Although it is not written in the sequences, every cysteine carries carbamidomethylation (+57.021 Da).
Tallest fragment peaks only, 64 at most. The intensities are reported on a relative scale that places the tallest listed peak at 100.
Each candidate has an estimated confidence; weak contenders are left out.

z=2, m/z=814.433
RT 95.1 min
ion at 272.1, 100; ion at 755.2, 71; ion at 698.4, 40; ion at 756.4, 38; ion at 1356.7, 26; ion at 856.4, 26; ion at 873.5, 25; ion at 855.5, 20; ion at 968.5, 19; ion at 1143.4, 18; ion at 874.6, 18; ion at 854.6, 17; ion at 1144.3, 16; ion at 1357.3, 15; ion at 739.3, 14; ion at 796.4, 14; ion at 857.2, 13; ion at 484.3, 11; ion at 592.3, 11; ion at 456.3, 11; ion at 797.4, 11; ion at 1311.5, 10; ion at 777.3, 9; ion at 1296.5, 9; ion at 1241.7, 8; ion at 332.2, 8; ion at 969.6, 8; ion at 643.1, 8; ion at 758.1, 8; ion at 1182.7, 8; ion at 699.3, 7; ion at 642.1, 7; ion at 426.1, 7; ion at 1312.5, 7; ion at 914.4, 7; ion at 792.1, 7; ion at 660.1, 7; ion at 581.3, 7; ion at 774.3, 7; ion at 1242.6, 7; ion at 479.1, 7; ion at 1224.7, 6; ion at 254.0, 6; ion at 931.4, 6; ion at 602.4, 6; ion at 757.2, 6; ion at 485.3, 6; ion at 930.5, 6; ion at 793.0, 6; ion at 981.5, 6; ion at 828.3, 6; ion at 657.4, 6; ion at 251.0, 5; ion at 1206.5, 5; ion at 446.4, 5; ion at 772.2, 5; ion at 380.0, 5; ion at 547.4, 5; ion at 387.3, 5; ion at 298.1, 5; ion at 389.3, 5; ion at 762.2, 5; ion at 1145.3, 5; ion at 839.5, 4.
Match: AM[Oxidation]LNTLNVGPTLDPR (0.99)
Modifications: oxidation on M2 | Formula: C69H118N20O23S | Theoretical neutral mass: 1626.8399 Da | Cleavages seen: 9 of 14 | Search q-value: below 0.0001 | Protein: ECA polysaccharide chain length modulation protein (wzzE, P0AG01) | Position in protein: 287-301 | Species: Escherichia coli | Precursor neutral mass: 1626.851 Da | Order not fixed by the main ion series: A1-L3, P10-L12, P14-R15
Matched peaks: y2 = 272.1; b3 = 332.2; y3 = 387.3; b4 = 446.4; b5 = 547.4; b6 = 660.1; y6 = 698.4; y6 13C = 699.3; y7 = 755.2; y7 13C = 756.4; b7 = 774.3; y8 = 854.6; b8-H2O = 855.5; b8-NH3 = 856.4; b8-NH3 13C = 857.2; b8 = 873.5; b8 13C = 874.6; b9 = 930.5; y9 = 968.5; y9 13C = 969.6; y11 = 1182.7; b12-NH3 = 1224.7; b12 = 1241.7; b12 13C = 1242.6; y12 = 1296.5; b13 = 1356.7

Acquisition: The material is from Escherichia coli. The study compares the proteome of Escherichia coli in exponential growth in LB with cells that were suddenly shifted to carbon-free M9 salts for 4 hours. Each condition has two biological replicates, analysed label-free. Sample conditions: material: cells. Protease for the digest: trypsin. Mass spectrometer: LTQ Orbitrap Elite. Fragmentation method: CID. Fragment m/z values are accurate only to about 0.5.